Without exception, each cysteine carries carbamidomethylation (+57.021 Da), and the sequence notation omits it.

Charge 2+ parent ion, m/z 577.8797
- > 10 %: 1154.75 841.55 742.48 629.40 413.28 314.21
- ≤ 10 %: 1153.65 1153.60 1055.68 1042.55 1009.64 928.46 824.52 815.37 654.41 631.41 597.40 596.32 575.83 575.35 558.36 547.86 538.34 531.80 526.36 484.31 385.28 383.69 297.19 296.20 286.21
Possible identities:
1. VK[hydroxyisobutyryl]VIAGIGLAK - 90%
Modifications: hydroxyisobutyrylation on K2; Elemental formula: C54H99N13O14; Calculated mass: 1153.7434 Da; Precursor mass error: +1.2 ppm; Explained intensity: 93%; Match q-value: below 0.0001
Fragment ions:
* 286.21 = a(2)
* 296.20 = b(2)-H2O
* 297.19 = b(2)-NH3
* 314.21 = b(2)
* 385.28 = a(3)
* 413.28 = b(3)
* 484.31 = y(5)-NH3
* 526.36 = b(4)
* 558.36 = y(6)
* 597.40 = b(5)
* 629.40 = y(7)
* 654.41 = b(6)
* 742.48 = y(8)
* 824.52 = b(8)
* 841.55 = y(9)
* 1055.68 = y(10)
* 1154.75 = p

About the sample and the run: Source organism: Mus musculus. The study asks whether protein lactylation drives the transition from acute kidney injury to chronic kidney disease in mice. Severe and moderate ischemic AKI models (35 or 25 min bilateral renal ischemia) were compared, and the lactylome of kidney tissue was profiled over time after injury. Recorded for this sample: material: kidney. Enzyme: trypsin. The mass spectrometer was timsTOF Pro. Multiply charged fragments may be listed at their singly charged m/z, since the data were charge-deconvoluted.